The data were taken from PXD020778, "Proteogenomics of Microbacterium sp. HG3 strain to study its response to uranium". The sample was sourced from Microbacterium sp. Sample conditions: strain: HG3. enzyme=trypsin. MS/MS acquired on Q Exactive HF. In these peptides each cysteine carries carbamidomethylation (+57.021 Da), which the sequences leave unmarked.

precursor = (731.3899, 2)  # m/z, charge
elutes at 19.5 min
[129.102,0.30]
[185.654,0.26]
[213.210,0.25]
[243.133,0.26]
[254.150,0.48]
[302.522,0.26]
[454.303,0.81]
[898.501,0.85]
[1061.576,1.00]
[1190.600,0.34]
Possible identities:
#1 GTLEYNSSRPPIK (high, 90%)
Formula: C64H104N18O21; Theoretical neutral mass: 1460.7623 Da; Share of listed intensity explained: 84%; Bonds covered: 4 of 12; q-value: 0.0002; Precursor neutral mass: 1460.765 Da; Order not fixed by the main ion series: G1-L3, N6-R9, P10-K13
Fragment ions:
454.30 → y4
898.50 → y8
1061.58 → y9
1190.60 → y10
129.10 → y1-H2O
254.15 → b3-H2O
243.13 → LE internal